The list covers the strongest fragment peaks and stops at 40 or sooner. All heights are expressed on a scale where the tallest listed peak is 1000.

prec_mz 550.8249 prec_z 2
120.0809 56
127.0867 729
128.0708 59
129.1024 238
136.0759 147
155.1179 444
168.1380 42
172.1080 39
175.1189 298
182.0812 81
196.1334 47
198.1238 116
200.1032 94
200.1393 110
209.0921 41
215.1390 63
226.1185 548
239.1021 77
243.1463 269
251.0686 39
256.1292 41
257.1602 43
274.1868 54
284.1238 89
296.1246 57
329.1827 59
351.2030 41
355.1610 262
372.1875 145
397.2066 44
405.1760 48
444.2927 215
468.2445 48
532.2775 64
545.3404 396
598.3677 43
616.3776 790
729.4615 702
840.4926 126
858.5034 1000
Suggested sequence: AK[+43.0058]ELATGLVR
Posterior probability: 0.85
Other possibilities: [+43.0058]-AKELATGLVR (0.05)
The fragments leave the site open.
PTMs: carbamylation on K2
Precursor error: +0.3 ppm
Intensity explained: 64%
Bond coverage: 7 of 9
Source protein: L-glutamate gamma-semialdehyde dehydrogenase (pruA, A0A918ULH3)
Protein's organism: Echinicola pacifica
Measured neutral mass: 1099.635 Da
Residues whose order the peaks leave open: A1-K2, G7-L8
Identified fragments for the leading candidate: 175.1189 (y1), 226.1185 (b2-NH3), 243.1463 (b2), 257.1602 (y2-NH3), 274.1868 (y2), 329.1827 (b6++), 355.1610 (b3-NH3), 372.1875 (b3), 444.2927 (y4), 468.2445 (b4-NH3), 545.3404 (y5), 598.3677 (y6-H2O), 616.3776 (y6), 729.4615 (y7), 840.4926 (y8-H2O), 858.5034 (y8)

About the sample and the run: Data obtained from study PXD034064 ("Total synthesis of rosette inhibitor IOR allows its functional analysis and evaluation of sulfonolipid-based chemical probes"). Digestion protease: trypsin.